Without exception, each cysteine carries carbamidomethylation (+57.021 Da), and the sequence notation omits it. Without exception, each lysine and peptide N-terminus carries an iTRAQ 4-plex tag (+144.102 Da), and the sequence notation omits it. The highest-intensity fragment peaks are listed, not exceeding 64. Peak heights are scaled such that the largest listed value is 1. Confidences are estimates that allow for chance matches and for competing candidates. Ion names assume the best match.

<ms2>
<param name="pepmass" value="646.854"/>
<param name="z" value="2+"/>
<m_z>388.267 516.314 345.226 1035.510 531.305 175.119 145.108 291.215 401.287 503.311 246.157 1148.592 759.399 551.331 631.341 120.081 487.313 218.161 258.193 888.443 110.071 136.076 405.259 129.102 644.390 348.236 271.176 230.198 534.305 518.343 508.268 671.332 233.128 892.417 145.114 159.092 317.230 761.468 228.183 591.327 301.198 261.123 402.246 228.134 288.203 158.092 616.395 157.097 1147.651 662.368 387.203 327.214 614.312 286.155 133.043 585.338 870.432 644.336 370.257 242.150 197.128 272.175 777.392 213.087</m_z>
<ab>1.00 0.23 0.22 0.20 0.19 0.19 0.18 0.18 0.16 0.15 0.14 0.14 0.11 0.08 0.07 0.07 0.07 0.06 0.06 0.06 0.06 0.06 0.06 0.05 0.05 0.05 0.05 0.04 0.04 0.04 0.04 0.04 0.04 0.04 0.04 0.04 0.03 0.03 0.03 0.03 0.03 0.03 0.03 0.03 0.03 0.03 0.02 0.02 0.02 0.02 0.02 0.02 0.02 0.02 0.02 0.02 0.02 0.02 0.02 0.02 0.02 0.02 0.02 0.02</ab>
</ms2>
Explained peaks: y1 175.119; y2 288.203; y3 401.287; y4 516.314; y5 631.341; y7 759.399; y8 888.443; y9 1035.510; b1 258.193; b2 405.259; b3 534.305; b4 591.327; b5 662.368; b6 777.392; b7 892.417; y1-NH3 158.092; y2-NH3 271.176; y5-NH3 614.312; y8-H2O 870.432; a1 230.198; F immonium 120.081; tag ion 145.108
Top candidate: IFEGAN(deam)DILR
Conf.: near certain, 99%
Modifications: deamidation on N6
Elemental formula: C55[13C]3H93N14[15N]O18
Backbone bonds with an ion: 9 of 9
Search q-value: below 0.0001
Taxon: Mus musculus
Measured neutral mass: 1291.693 Da

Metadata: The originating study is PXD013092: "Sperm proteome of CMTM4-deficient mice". The sample analysed here came from Mus musculus. Sample details: material: sperm; itraq mix: Cmtm4 knockout and wild type. The digestion used trypsin. Spectrometer: Q Exactive.